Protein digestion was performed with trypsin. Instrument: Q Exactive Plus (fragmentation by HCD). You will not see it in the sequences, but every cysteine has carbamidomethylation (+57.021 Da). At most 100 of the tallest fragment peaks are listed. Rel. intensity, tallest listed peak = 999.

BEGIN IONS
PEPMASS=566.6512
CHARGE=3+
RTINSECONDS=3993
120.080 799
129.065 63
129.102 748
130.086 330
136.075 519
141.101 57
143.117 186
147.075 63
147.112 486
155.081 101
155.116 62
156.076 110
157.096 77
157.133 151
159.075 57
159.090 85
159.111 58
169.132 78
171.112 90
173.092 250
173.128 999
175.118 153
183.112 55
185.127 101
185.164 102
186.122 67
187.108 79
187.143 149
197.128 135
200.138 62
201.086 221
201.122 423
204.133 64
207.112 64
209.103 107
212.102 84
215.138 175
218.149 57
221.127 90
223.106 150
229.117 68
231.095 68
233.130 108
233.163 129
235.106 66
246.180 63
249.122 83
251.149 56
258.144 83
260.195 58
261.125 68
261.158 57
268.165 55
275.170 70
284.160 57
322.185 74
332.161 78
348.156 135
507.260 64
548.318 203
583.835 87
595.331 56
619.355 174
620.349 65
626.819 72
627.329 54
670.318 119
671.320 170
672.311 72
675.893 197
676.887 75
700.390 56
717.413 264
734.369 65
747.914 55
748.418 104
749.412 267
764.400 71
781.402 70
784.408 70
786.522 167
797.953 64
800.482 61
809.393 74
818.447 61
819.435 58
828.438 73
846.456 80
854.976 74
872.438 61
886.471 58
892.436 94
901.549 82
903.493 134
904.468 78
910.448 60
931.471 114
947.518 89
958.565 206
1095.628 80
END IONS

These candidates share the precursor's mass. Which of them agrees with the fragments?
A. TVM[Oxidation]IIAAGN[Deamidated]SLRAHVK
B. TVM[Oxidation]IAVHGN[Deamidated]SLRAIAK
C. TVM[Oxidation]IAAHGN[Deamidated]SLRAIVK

The answer is C. The counts of b and y ions that match are 7 for A, 8 for B and 13 for C.

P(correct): 98%
Peaks accounted for:
147.112 → y1+
246.180 → y2+
786.522 → y7+
901.549 → y8+
958.565 → y9+
1095.628 → y10+
548.318 → y10++
583.835 → y11++
619.355 → y12++
675.893 → y13++
749.412 → y14++
201.122 → b2+
348.156 → b3+
129.102 → y1-H2O+
130.086 → y1-NH3+
717.413 → y14-CH4SO++
183.112 → b2-H2O+
284.160 → b3-CH4SO+
173.128 → a2+
332.161 → M[Oxidation]IA internal